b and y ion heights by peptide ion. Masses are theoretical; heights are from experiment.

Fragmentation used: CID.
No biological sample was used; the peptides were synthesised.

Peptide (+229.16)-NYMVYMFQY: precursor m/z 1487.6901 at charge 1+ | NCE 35
507.276, 160 b2;
638.317, 400 b3;
737.385, 720 b4;
900.449, 870 b5;
1031.489, 1000 b6;
1178.558, 930 b7;
1306.616, 1000 b8

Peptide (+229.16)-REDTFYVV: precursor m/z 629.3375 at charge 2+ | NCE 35
217.155, 10 y2;
366.198, 20 b4 2+;
386.271, 30 b1;
439.732, 70 b5 2+;
515.314, 30 b2;
521.264, 550 b6 2+;
527.286, 10 y4;
570.798, 1000 b7 2+;
731.389, 10 b4;
878.457, 50 b5;
1041.520, 150 b6;
1140.589, 20 b7

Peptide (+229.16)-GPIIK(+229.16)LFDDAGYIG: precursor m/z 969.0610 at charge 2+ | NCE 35
497.328, 40 b3;
610.413, 60 b4;
614.415, 60 b7 2+;
671.929, 520 b8 2+;
720.900, 30 y11 2+;
729.442, 830 b9 2+;
764.961, 160 b10 2+;
793.471, 500 b11 2+;
825.969, 10 y13 2+;
875.003, 1000 b12 2+;
931.545, 430 b13 2+;
1080.755, 30 b6;
1227.823, 20 b7;
1327.710, 40 y10;
1342.850, 20 b8;
1440.794, 20 y11;
1457.877, 10 b9;
1650.930, 20 y13

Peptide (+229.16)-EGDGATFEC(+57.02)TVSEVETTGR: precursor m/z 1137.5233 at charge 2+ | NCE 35
359.213, 70 b1;
416.234, 60 b2;
434.236, 160 y4;
489.249, 10 y9 2+;
531.261, 1000 b3;
563.278, 70 y5;
588.283, 110 b4;
659.320, 160 b5;
662.347, 160 y6;
757.843, 10 y13 2+;
760.367, 150 b6;
791.389, 50 y7;
808.367, 10 y14 2+;
872.396, 10 y16 2+;
878.421, 270 y8;
907.436, 130 b7;
929.910, 10 y17 2+;
977.490, 120 y9;
1036.479, 340 b8;
1078.537, 140 y10;
1196.509, 80 b9;
1238.568, 330 y11;
1297.557, 80 b10;
1367.611, 180 y12;
1396.625, 140 b11;
1483.657, 70 b12;
1514.679, 160 y13;
1612.700, 120 b13;
1615.727, 210 y14;
1686.764, 40 y15;
1711.768, 90 b14;
1743.785, 910 y16;
1840.811, 140 b15;
1858.812, 30 y17;
1915.834, 120 y18

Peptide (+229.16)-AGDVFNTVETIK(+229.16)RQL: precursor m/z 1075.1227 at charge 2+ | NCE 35
301.207, 29 b1;
358.229, 43 b2;
416.262, 43 y3;
473.256, 681 b3;
558.851, 29 y7 2+;
572.324, 130 b4;
658.909, 43 y9 2+;
715.930, 58 y10 2+;
719.393, 159 b5;
773.519, 203 y4;
789.464, 87 y11 2+;
833.435, 174 b6;
838.998, 1000 y12 2+;
867.496, 87 b12 2+;
886.604, 87 y5;
896.512, 101 y13 2+;
925.023, 261 y14 2+;
934.483, 145 b7;
945.546, 246 b13 2+;
987.651, 507 y6;
1009.575, 565 b14 2+;
1033.552, 116 b8;
1116.694, 174 y7;
1162.594, 217 b9;
1215.762, 116 y8;
1263.642, 43 b10;
1316.810, 116 y9;
1376.726, 43 b11;
1430.853, 174 y10;
1577.921, 159 y11;
1676.990, 290 y12;
1733.984, 29 b12;
1849.038, 43 y14

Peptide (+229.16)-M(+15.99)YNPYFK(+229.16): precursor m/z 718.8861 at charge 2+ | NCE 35
376.276, 320 y1;
377.206, 190 b1;
449.255, 20 y5 2+;
523.344, 240 y2;
530.787, 20 y6 2+;
540.269, 140 b2;
654.312, 450 b3;
751.365, 20 b4;
783.460, 1000 y4;
897.503, 290 y5;
914.428, 80 b5;
1060.567, 370 y6;
1061.496, 260 b6

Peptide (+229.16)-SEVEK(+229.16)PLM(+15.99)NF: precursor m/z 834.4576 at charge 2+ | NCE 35
280.129, 10 y2;
317.202, 90 b1;
427.165, 50 y3;
446.245, 360 b2;
516.310, 440 b5 2+;
545.313, 190 b3;
564.837, 70 b6 2+;
621.379, 700 b7 2+;
637.301, 400 y5;
674.356, 540 b4;
676.360, 20 y9 2+;
694.897, 640 b8 2+;
751.918, 340 b9 2+;
994.559, 360 y6;
1031.614, 1000 b5;
1123.602, 140 y7;
1128.667, 10 b6;
1222.670, 160 y8;
1241.751, 110 b7;
1351.713, 50 y9

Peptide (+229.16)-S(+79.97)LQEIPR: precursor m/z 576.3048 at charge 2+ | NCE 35
175.119, 180 y1;
257.653, 10 y4 2+;
272.172, 760 y2;
378.224, 50 y6 2+;
385.256, 1000 y3;
397.169, 250 b1;
510.253, 80 b2;
514.298, 450 y4;
638.311, 250 b3;
642.357, 200 y5;
755.441, 410 y6;
767.354, 700 b4;
880.438, 930 b5;
977.491, 90 b6

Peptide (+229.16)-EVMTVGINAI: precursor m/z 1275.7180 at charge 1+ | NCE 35
359.213, 30 b1;
430.266, 40 y4;
458.281, 150 b2;
589.322, 280 b3;
687.404, 20 y7;
690.369, 470 b4;
789.438, 790 b5;
818.444, 20 y8;
846.459, 810 b6;
917.512, 20 y9;
959.543, 960 b7;
1073.586, 660 b8;
1144.623, 1000 b9

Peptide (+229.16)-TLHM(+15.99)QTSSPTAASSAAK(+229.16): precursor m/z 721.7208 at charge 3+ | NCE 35
376.276, 80 y1;
428.731, 30 b5 2+;
447.313, 220 y2;
479.255, 30 b6 2+;
516.798, 60 y9 2+;
518.350, 130 y3;
522.771, 20 b7 2+;
566.287, 40 b8 2+;
581.361, 30 b3;
603.830, 10 y11 2+;
605.382, 110 y4;
654.354, 10 y12 2+;
665.337, 100 b10 2+;
692.414, 260 y5;
700.856, 1000 b11 2+;
728.396, 10 b4;
736.374, 180 b12 2+;
763.451, 90 y6;
779.890, 110 b13 2+;
823.406, 60 b14 2+;
834.488, 40 y7;
856.455, 10 b5;
858.925, 110 b15 2+;
860.430, 60 y15 2+;
894.443, 130 b16 2+;
935.536, 10 y8;
957.503, 10 b6;
1032.589, 80 y9;
1044.535, 10 b7;
1119.621, 20 y10;
1131.567, 40 b8